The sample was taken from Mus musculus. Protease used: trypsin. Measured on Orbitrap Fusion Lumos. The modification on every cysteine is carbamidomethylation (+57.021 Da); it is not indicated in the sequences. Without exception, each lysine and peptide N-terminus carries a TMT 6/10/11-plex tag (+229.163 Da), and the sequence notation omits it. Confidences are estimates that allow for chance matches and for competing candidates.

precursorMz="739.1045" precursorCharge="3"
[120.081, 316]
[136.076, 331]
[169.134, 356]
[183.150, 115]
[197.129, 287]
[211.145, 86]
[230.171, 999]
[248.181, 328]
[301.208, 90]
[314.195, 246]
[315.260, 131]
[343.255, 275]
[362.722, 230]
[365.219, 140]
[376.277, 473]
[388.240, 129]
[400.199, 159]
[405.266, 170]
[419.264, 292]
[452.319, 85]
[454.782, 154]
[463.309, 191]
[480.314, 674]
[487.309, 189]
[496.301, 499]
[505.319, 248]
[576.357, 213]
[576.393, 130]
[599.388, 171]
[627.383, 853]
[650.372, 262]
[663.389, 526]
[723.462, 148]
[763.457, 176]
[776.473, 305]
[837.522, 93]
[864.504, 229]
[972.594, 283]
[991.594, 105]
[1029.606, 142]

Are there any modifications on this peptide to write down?
Modifications to report: none.

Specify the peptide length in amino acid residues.
16 residues.

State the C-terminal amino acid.
K (lysine).

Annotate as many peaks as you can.
y1+ +K at 376.277, y2+ +E at 505.319, y3+ +A at 576.357, y4+ +S at 663.389, y5+ +I at 776.473, y7+ +PV at 972.594, b1+ +I at 343.255, b2+ +H at 480.314, b3+ +F at 627.383, b3++ at 314.195, b4++ +P at 362.722, b5+ +L at 837.522, b5++ at 419.264, b6++ +A at 454.782, y2-H2O+ at 487.309, b7-H2O+ at 991.594, b7-H2O++ at 496.301, a1+ at 315.260, a2+ at 452.319, a3+ at 599.388, int. PV-CO at 169.134, int. PL-CO at 183.150, int. PV at 197.129, int. PL at 211.145, Imm-F at 120.081, Imm-Y at 136.076, whole tag at 230.171

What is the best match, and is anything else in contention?
1) IHFPLATYAPVISAEK - 99%

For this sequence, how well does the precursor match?
Computed m/z 739.1012, giving +4.4 ppm error.

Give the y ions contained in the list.
y1, y2, y3, y4, y5 and y7.

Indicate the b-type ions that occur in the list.
b1, b2, b3, b4, b5 and b6.